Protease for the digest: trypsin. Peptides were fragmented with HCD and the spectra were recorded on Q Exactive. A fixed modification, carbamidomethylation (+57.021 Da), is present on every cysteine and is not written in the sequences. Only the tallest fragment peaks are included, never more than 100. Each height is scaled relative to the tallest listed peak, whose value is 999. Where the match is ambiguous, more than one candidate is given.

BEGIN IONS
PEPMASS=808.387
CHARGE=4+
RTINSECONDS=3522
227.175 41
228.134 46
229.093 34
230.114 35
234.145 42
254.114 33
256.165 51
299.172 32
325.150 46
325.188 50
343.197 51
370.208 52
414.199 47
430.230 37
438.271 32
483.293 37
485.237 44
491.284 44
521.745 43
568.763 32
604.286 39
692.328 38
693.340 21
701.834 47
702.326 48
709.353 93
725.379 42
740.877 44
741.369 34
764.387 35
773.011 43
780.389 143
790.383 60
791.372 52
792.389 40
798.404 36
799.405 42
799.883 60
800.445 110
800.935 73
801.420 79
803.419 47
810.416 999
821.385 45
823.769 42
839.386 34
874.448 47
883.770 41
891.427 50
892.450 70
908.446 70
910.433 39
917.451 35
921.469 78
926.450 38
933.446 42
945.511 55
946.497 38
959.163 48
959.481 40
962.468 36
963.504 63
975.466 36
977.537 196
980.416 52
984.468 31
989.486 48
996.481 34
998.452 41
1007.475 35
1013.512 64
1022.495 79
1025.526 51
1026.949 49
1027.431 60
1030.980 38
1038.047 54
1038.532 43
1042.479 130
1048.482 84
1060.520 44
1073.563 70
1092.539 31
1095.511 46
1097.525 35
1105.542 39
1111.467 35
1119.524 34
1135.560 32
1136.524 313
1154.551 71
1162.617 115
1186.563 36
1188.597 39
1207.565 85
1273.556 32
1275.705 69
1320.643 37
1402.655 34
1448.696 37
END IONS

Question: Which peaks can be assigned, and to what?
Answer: 491.28 [y5], 709.35 [y6 +W(diox)], 780.39 [y7 +A], 908.45 [y8 +Q], 1022.50 [y9 +N], 1135.56 [y10 +L], 227.18 [b2 +LI], 892.45 [b8], 963.50 [b9 +A], 1092.54 [b10 +E], 1207.57 [b11 +D], 604.29 [b11 2+], 1320.64 [b12 +L], 1448.70 [b13 +Q], 933.45 [b16 2+ +EKC], 1048.48 [b18 2+ +TE], 692.33 [y6-NH3], 891.43 [y8-NH3], 874.45 [b8-H2O], 975.47 [b17-NH3 2+]

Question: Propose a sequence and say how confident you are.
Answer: LIQSHPESAEDLQEKCTELNQAW(diox)SSLGK (0.90)

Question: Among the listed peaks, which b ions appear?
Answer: b2, b8, b9, b10, b11, b12, b13, b16 and b18.

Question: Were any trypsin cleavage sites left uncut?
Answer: The number of missed sites is 1: after K15.

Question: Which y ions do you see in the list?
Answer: y5, y6, y7, y8, y9 and y10.

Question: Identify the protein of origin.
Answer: Spectrin alpha chain, non-erythrocytic 1 (SPTAN1, Q13813, Homo sapiens), residues 1299 to 1326.